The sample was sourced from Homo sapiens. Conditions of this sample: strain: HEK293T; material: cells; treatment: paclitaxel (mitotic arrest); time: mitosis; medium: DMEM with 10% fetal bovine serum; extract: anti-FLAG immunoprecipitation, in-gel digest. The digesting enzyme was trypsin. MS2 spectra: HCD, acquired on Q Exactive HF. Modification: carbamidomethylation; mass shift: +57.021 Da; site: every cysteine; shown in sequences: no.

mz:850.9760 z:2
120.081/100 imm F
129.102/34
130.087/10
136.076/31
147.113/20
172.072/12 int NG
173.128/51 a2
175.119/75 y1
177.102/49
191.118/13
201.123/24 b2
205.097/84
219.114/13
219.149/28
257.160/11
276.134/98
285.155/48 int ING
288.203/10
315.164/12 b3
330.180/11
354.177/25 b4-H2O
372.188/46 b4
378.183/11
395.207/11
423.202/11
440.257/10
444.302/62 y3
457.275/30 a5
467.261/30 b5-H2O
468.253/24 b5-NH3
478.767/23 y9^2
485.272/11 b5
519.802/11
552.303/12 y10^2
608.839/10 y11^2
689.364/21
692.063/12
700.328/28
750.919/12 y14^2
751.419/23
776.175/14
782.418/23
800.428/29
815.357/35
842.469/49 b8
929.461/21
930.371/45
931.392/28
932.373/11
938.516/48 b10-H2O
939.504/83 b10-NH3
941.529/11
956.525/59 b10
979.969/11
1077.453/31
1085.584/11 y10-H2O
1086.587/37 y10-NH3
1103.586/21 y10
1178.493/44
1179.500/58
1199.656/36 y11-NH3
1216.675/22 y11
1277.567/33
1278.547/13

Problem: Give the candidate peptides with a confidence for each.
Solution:
1) SINGILFPGGSVDLRR [99%]

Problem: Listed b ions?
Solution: b2, b3, b4, b5, b8 and b10.

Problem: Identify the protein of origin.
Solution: Gamma-glutamyl hydrolase (GGH, Q92820), residues 89 to 104.

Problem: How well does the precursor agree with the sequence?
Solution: +0.3 ppm, based on a calculated m/z of 850.9758.

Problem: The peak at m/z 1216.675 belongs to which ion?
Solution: The peak at m/z 1216.675 is the ion y11, which here means the last 11 residues (LFPGGSVDLRR), charge 1+.